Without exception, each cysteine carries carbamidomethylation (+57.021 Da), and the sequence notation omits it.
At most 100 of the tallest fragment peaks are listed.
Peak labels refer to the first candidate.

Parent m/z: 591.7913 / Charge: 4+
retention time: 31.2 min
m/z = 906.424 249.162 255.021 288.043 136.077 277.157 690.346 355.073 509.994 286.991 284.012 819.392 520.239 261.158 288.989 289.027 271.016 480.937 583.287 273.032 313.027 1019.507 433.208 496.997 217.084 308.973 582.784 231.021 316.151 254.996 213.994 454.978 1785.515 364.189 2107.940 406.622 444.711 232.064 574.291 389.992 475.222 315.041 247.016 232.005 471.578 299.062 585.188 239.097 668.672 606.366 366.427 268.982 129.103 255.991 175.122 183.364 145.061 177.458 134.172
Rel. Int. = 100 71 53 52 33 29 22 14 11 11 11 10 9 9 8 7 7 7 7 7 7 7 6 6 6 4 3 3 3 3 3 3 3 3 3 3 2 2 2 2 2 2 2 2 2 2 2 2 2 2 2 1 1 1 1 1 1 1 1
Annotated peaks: 261.158 is y(2) +NK, 433.208 is y(4) +GD, 520.239 is y(5) +S, 690.346 is y(7) +VA, 819.392 is y(8) +E, 906.424 is y(9) +S, 1019.507 is y(10) +L, 444.711 is y(9)-H2O++, 582.784 is y(11)-H2O++, 129.103 is a(1), 316.151 is internal SEV, 364.189 is internal YLS, 136.077 is imm(Y)
Sequence: [+43.0058]-LKMKGDYFRYLSEVASGDNK, probability 90%
Modifications: carbamylation on the N-terminus | Chemical formula: C104H162N28O33S | Monoisotopic mass: 2363.1580 Da | Cleavages seen: 7 of 19 | Protein's organism: Homo sapiens | Observed mass: 2363.136 Da | Residues the ladder does not order: L1-Y10, V14-A15, G17-D18, N19-K20

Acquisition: This sample is of Homo sapiens origin. Which fragmentation method? HCD.